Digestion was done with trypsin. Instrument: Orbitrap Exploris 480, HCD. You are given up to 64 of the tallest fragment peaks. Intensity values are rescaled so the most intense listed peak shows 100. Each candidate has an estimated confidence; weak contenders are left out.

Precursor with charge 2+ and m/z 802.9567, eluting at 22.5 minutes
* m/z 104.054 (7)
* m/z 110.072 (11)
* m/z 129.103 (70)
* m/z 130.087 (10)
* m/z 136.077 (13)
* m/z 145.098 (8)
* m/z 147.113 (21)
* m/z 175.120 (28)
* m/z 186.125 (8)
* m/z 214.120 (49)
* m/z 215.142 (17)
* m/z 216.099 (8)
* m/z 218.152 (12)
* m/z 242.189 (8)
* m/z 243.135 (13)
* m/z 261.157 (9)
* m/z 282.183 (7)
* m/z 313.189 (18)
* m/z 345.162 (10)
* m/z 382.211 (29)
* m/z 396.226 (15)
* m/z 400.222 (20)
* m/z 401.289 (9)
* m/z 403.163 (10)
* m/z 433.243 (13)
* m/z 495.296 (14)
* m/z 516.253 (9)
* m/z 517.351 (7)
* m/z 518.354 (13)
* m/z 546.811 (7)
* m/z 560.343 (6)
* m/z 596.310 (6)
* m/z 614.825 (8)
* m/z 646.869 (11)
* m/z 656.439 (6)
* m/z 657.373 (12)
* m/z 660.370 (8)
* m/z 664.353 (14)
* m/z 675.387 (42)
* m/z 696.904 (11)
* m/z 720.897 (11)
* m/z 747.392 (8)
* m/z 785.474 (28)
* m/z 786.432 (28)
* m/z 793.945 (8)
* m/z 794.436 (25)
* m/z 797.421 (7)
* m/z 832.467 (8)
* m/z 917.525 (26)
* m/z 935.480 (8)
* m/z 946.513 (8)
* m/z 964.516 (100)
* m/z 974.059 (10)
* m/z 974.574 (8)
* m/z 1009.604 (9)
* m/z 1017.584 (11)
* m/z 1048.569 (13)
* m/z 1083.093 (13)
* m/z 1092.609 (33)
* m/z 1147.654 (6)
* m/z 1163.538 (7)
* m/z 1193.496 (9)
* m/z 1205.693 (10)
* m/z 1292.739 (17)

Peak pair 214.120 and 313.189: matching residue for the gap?
That is a gap of 99.069, so it matches valine (V) (residue mass 99.068).

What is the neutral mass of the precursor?
Computed: 1603.899 Da. Method: (m/z − 1.00728) × 2.

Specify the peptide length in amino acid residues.
15 residues in total.

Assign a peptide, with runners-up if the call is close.
VNVSIKPSALYSQAK (prob. 0.99)

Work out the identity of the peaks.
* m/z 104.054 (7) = ?
* m/z 110.072 (11) = ?
* m/z 129.103 (70) = y1-H2O
* m/z 130.087 (10) = y1-NH3
* m/z 136.077 (13) = immonium Y
* m/z 145.098 (8) = ?
* m/z 147.113 (21) = y1
* m/z 175.120 (28) = ?
* m/z 186.125 (8) = a2
* m/z 214.120 (49) = b2
* m/z 215.142 (17) = ?
* m/z 216.099 (8) = internal-SQ
* m/z 218.152 (12) = y2
* m/z 242.189 (8) = internal-IK
* m/z 243.135 (13) = ?
* m/z 261.157 (9) = ?
* m/z 282.183 (7) = ?
* m/z 313.189 (18) = b3
* m/z 345.162 (10) = ?
* m/z 382.211 (29) = b4-H2O
* m/z 396.226 (15) = ?
* m/z 400.222 (20) = b4
* m/z 401.289 (9) = ?
* m/z 403.163 (10) = ?
* m/z 433.243 (13) = y4
* m/z 495.296 (14) = b5-H2O
* m/z 516.253 (9) = ?
* m/z 517.351 (7) = ?
* m/z 518.354 (13) = ?
* m/z 546.811 (7) = y10++
* m/z 560.343 (6) = ?
* m/z 596.310 (6) = y5
* m/z 614.825 (8) = ?
* m/z 646.869 (11) = y12++
* m/z 656.439 (6) = ?
* m/z 657.373 (12) = ?
* m/z 660.370 (8) = ?
* m/z 664.353 (14) = ?
* m/z 675.387 (42) = ?
* m/z 696.904 (11) = ?
* m/z 720.897 (11) = b14-H2O++
* m/z 747.392 (8) = ?
* m/z 785.474 (28) = ?
* m/z 786.432 (28) = ?
* m/z 793.945 (8) = parent-H2O++
* m/z 794.436 (25) = parent-NH3++
* m/z 797.421 (7) = ?
* m/z 832.467 (8) = ?
* m/z 917.525 (26) = ?
* m/z 935.480 (8) = ?
* m/z 946.513 (8) = y9-H2O
* m/z 964.516 (100) = y9
* m/z 974.059 (10) = ?
* m/z 974.574 (8) = ?
* m/z 1009.604 (9) = b10
* m/z 1017.584 (11) = ?
* m/z 1048.569 (13) = ?
* m/z 1083.093 (13) = ?
* m/z 1092.609 (33) = y10
* m/z 1147.654 (6) = ?
* m/z 1163.538 (7) = ?
* m/z 1193.496 (9) = ?
* m/z 1205.693 (10) = y11
* m/z 1292.739 (17) = y12

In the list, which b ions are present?
b2, b3, b4 and b10.

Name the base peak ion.
At m/z 964.516: y9, corresponding to the last 9 residues (PSALYSQAK), charge 1+.